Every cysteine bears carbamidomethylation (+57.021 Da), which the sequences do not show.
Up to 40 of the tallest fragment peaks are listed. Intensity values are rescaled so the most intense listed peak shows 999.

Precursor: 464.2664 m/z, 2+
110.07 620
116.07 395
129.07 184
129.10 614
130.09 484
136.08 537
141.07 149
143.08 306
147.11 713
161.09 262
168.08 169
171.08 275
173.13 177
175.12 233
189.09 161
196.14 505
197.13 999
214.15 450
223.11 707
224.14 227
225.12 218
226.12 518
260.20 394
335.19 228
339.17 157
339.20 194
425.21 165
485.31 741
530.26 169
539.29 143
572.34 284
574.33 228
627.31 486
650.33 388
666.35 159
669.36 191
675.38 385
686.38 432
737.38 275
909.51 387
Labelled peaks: 129.10 -> y1-H2O | 130.09 -> y1-NH3 | 147.11 -> y1 | 214.15 -> a2 | 224.14 -> b2-H2O | 225.12 -> b2-NH3 | 260.20 -> y2 | 339.17 -> b3-NH3 | 339.20 -> internal PQL | 425.21 -> b4-H2O | 485.31 -> y4 | 572.34 -> y5 | 650.33 -> b6-H2O | 669.36 -> y6-NH3 | 686.38 -> y6
Sequence: QLNSPQLK
Reliability: very high
Modified residues: none | Formula: C40H70N12O13 | Calculated monoisotopic mass: 926.5185 Da | Share of listed intensity explained: 40% | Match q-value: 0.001 | Measured neutral mass: 926.518 Da | Order not shown by the fragments: Q1-L2, P5-Q6

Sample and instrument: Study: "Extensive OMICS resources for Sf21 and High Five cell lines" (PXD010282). The study's record names Spodoptera frugiperda and Trichoplusia ni. Sample details: strain: Sf21; material: cells; extract: tryptic peptides, high pH reversed-phase prefractionated; method: MaxQuant Andromeda peak list, HCD FTMS. The peptides result from digestion with trypsin. Fragment peaks have been charge-reduced to 1+ wherever their charge could be determined.